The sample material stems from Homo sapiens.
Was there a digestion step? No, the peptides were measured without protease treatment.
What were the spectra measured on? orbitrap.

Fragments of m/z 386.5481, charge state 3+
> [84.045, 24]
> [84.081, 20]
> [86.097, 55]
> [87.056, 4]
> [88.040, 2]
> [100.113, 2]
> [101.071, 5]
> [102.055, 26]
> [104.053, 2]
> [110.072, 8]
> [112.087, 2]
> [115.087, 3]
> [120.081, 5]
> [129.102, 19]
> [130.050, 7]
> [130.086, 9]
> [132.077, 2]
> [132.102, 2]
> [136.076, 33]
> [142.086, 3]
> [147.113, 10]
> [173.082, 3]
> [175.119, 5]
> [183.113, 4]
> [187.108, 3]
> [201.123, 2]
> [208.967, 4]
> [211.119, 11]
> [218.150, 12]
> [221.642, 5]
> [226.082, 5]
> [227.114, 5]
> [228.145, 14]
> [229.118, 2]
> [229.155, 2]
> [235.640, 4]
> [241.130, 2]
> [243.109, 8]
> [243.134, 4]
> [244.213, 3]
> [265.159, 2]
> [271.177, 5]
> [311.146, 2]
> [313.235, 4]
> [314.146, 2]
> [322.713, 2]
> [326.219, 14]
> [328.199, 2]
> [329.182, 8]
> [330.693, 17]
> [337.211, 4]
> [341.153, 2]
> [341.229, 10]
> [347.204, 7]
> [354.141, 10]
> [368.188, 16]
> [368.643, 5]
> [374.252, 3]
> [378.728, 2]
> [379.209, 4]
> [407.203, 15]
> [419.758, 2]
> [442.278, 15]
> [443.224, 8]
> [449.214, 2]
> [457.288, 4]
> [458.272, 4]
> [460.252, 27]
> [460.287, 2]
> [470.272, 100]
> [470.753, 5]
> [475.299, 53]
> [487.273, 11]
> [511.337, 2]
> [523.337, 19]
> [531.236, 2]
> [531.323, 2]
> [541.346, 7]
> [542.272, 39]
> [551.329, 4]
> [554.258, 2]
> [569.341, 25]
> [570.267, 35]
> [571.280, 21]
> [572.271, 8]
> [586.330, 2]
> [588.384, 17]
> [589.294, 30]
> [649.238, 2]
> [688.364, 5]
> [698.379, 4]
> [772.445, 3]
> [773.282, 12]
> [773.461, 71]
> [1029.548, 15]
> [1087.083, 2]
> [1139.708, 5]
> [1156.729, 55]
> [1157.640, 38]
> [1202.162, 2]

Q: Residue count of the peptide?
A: Residues: 10.

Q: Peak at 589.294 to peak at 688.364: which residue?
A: gap=99.070; residue=valine (V); residue mass=99.068

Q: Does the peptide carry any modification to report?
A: The answer is no.

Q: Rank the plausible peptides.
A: ARLEVENQAK
Posterior probability: 99%

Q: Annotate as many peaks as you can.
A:
147.113,y1
218.150,y2
460.252,y4
589.294,y5
688.364,y6
228.145,b2
341.229,b3
470.272,b4
235.640,b4++
569.341,b5
698.379,b6
129.102,y1-H2O
130.086,y1-NH3
201.123,y2-NH3
328.199,y3-H2O
329.182,y3-NH3
443.224,y4-NH3
571.280,y5-H2O
572.271,y5-NH3
211.119,b2-NH3
551.329,b5-H2O
313.235,a3
442.278,a4
541.346,a5
314.146,int. NQA
84.045,Imm-E-H2O
84.081,Imm-K-NH3
86.097,Imm-L/I
87.056,Imm-N
101.071,Imm-Q
102.055,Imm-E
112.087,Imm-R-NH3

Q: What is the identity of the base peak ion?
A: That's b4 at m/z 470.272, in other words the first 4 residues (ARLE), charge 1+.